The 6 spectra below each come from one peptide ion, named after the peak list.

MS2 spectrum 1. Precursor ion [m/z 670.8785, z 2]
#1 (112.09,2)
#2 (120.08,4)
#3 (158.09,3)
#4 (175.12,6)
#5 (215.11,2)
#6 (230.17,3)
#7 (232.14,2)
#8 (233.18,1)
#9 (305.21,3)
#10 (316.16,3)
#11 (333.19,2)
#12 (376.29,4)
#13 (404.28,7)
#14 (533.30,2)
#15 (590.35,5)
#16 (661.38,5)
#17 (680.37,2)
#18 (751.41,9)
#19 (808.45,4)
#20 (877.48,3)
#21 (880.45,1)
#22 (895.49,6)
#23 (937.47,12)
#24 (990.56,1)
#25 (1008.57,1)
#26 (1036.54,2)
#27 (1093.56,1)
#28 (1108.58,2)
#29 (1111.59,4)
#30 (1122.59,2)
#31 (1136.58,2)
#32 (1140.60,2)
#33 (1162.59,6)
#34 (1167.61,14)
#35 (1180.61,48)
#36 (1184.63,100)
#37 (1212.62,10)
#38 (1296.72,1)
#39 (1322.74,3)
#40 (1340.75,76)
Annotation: y1 (175.12) | y2 (232.14) | y3 (333.19) | y5 (533.30) | y6 (680.37) | y7 (751.41) | y8 (880.45) | y9 (937.47) | b1 (404.28) | b3 (590.35) | b4 (661.38) | b5 (808.45) | b6 (895.49) | b7 (1008.57) | y1-NH3 (158.09) | y2-NH3 (215.11) | y3-NH3 (316.16) | b6-H2O (877.48) | b7-H2O (990.56) | a1 (376.29) | precursor (1340.75) | Imm-R-NH3 (112.09) | Imm-F (120.08) | cleaved tag (305.21)
Candidate: (+304.21)-VGEAFSLTGR, almost certain, 99%

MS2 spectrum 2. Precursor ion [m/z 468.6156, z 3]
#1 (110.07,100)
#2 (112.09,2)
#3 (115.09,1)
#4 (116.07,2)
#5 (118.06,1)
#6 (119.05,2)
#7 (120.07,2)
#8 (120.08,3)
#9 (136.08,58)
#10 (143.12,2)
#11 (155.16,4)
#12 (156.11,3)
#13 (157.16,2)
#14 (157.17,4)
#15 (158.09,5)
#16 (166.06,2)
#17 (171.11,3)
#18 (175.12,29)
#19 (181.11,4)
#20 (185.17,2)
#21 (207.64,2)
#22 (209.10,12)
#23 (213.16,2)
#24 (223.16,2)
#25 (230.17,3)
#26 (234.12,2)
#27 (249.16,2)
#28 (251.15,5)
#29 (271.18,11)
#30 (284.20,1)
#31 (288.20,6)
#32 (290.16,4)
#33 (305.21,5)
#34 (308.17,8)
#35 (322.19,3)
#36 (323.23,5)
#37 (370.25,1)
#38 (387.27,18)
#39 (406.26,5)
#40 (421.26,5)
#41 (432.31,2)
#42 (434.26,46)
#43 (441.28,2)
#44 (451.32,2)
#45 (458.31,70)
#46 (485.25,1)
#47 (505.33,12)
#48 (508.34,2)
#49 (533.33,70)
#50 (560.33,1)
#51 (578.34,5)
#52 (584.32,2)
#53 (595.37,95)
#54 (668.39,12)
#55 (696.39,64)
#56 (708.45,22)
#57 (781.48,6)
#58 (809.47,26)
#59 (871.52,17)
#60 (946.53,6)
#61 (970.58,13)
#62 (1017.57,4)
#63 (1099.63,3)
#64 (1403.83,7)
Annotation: y1 (175.12) | y2 (288.20) | y3 (387.27) | y4 (458.31) | y5 (595.37) | y6 (708.45) | y7 (871.52) | y8 (970.58) | b1 (434.26) | b2 (533.33) | b3 (696.39) | b4 (809.47) | b5 (946.53) | b6 (1017.57) | y1-NH3 (158.09) | y2-NH3 (271.18) | y3-NH3 (370.25) | y4-NH3 (441.28) | y5-NH3 (578.34) | a1 (406.26) | a2 (505.33) | a3 (668.39) | a4 (781.48) | precursor (1403.83) | internal-AV-CO (143.12) | internal-AV (171.11) | internal-HA-CO (181.11) | internal-VI-CO (185.17) | internal-HA (209.10) | internal-VI (213.16) | internal-LH-CO (223.16) | internal-LH (251.15) | internal-AVI (284.20) | internal-HAV (308.17) | internal-LHA (322.19) | internal-LHAV (421.26) | internal-YLHA (485.25) | Imm-H (110.07) | Imm-R-NH3 (112.09) | Imm-Y (136.08) | cleaved tag (305.21)
Candidate: (+304.21)-EVYLHAVIR, almost certain, 99%

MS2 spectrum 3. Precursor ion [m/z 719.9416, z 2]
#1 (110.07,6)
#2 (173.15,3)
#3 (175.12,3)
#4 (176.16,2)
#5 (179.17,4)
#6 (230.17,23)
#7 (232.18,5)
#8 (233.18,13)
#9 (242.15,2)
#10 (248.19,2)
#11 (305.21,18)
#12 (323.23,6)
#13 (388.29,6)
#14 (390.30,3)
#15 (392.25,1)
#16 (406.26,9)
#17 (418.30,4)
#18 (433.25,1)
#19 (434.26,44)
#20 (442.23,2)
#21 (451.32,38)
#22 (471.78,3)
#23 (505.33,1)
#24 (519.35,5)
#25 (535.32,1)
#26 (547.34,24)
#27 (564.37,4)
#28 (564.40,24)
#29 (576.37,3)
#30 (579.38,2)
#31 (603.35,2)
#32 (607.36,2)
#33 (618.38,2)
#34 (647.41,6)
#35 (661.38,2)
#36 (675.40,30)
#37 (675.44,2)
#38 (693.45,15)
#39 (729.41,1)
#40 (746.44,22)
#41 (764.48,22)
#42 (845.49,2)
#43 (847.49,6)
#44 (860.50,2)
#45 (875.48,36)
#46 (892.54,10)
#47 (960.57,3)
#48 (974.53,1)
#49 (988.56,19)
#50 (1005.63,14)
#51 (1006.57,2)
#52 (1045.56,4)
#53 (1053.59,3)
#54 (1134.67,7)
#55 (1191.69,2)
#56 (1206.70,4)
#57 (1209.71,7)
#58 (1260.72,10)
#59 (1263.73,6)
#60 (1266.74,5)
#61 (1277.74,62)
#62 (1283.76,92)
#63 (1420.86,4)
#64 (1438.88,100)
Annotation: y1 (451.32) | y2 (564.40) | y3 (693.45) | y4 (764.48) | y5 (892.54) | y6 (1005.63) | b1 (434.26) | b2 (547.34) | b3 (675.40) | b4 (746.44) | b5 (875.48) | b6 (988.56) | y3-H2O (675.44) | b4-NH3 (729.41) | a1 (406.26) | a2 (519.35) | a3 (647.41) | a5 (847.49) | a6 (960.57) | precursor (1438.88) | internal-LQ (242.15) | internal-LQAE (442.23) | cleaved tag (305.21)
Candidate: (+304.21)-ELQAELK(+304.21), almost certain, 99%

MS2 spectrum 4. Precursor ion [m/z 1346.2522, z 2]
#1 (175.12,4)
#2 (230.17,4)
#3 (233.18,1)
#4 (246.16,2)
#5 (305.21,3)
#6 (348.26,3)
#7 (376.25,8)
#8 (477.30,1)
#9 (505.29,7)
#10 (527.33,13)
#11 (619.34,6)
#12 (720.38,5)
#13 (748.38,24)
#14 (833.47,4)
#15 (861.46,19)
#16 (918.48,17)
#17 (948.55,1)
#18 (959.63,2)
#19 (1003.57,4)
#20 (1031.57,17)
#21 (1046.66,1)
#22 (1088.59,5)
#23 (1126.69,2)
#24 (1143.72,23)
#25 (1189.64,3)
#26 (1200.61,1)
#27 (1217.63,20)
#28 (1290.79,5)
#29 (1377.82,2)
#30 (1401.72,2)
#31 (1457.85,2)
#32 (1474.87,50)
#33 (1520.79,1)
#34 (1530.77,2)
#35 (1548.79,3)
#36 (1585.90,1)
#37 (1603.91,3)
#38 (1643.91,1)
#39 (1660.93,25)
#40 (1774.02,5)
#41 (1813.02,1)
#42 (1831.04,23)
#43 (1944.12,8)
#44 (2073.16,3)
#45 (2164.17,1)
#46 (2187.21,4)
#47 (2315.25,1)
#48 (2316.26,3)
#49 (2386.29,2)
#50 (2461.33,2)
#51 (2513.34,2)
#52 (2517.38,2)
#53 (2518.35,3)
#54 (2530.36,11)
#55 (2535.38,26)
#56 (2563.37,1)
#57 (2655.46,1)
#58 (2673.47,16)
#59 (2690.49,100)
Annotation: y1 (175.12) | y2 (246.16) | y5 (527.33) | y6 (959.63) | y7 (1046.66) | y8 (1143.72) | y9 (1290.79) | y10 (1377.82) | y11 (1474.87) | y12 (1603.91) | y13 (1660.93) | y14 (1774.02) | y15 (1831.04) | y16 (1944.12) | y17 (2073.16) | y18 (2187.21) | y19 (2316.26) | b1 (376.25) | b2 (505.29) | b3 (619.34) | b4 (748.38) | b5 (861.46) | b6 (918.48) | b7 (1031.57) | b8 (1088.59) | b9 (1217.63) | b11 (1401.72) | b12 (1548.79) | b19 (2517.38) | y8-NH3 (1126.69) | y11-NH3 (1457.85) | y12-H2O (1585.90) | y13-NH3 (1643.91) | y15-H2O (1813.02) | b9-NH3 (1200.61) | b12-H2O (1530.77) | b17-H2O (2315.25) | a1 (348.26) | a2 (477.30) | a4 (720.38) | a5 (833.47) | a7 (1003.57) | a9 (1189.64) | a12 (1520.79) | internal-PSFPSK(+304.21) (948.55) | cleaved tag (305.21) | b19 isotope (2518.35)
Candidate: (+304.21)-AENEIGIGEPSFPSK(+304.21)PAIAR, almost certain, 99%

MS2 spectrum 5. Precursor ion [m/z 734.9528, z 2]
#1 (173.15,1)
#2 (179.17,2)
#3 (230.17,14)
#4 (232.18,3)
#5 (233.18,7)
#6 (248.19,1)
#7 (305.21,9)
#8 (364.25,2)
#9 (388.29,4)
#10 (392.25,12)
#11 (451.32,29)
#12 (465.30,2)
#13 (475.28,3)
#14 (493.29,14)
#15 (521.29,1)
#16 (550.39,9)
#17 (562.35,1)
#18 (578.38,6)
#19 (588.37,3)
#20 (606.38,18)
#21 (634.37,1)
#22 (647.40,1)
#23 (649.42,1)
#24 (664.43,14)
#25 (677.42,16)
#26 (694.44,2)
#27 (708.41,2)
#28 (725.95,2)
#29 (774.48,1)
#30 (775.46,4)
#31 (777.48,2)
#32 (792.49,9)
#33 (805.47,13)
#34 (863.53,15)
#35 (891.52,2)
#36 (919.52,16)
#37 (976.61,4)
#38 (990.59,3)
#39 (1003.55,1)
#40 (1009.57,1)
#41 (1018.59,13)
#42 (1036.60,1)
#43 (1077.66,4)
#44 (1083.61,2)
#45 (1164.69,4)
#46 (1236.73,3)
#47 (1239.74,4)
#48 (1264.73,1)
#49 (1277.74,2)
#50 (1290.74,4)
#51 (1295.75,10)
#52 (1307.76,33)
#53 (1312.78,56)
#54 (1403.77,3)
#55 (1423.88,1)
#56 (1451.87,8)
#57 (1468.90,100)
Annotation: y1 (451.32) | y2 (550.39) | y3 (664.43) | y4 (792.49) | y5 (863.53) | y6 (976.61) | y7 (1077.66) | b1 (392.25) | b2 (493.29) | b3 (606.38) | b4 (677.42) | b5 (805.47) | b6 (919.52) | b7 (1018.59) | y3-NH3 (647.40) | y4-H2O (774.48) | y4-NH3 (775.46) | b2-H2O (475.28) | b3-H2O (588.37) | a1 (364.25) | a2 (465.30) | a3 (578.38) | a4 (649.42) | a5 (777.48) | a6 (891.52) | a7 (990.59) | precursor-H2O^2 (725.95) | precursor (1468.90) | cleaved tag (305.21)
Candidate: (+304.21)-STIAQNVK(+304.21), almost certain, 99%

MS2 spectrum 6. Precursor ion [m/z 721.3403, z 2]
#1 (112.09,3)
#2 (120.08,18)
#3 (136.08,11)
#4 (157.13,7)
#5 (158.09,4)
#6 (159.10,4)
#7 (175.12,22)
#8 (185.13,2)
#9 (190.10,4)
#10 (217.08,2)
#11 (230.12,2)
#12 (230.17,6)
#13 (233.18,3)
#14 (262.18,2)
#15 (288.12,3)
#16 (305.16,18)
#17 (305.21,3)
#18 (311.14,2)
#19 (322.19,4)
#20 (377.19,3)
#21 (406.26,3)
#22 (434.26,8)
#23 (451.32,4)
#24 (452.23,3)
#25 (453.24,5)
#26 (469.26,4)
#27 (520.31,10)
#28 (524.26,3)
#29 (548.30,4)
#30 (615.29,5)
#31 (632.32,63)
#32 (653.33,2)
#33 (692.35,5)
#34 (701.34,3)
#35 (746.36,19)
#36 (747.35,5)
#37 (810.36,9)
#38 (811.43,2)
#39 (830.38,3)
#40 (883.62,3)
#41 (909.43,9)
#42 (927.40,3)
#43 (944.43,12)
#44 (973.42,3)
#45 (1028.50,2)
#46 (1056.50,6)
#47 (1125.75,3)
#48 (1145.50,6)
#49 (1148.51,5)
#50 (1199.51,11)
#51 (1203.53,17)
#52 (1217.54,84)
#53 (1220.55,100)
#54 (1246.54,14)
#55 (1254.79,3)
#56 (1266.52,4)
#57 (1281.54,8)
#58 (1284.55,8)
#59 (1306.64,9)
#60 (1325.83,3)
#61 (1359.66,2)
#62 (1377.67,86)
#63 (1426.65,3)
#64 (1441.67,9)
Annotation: y1 (175.12) | y2 (322.19) | y3 (469.26) | y4 (632.32) | y5 (747.35) | b1 (434.26) | b2 (548.30) | b4 (810.36) | b5 (973.42) | y1-NH3 (158.09) | y2-NH3 (305.16) | y3-NH3 (452.23) | y4-NH3 (615.29) | y6-CH4SO (830.38) | y7-CH4SO (944.43) | b4-CH4SO (746.36) | b5-CH4SO (909.43) | b6-CH4SO (1056.50) | a1 (406.26) | a2 (520.31) | precursor (1441.67) | Imm-R-NH3 (112.09) | Imm-F (120.08) | Imm-Y (136.08) | cleaved tag (305.21)
Candidate: (+304.21)-ENM(+15.99)DYFFR, almost certain, 99%

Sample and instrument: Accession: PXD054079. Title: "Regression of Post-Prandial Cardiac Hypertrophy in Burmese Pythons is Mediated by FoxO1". The biological material was derived from Python bivittatus. Protein digestion was performed with trypsin. Tandem mass spectra were obtained on Q Exactive HF-X. Processing: isotope clusters collapsed and converted to charge 1; other peaks left as measured.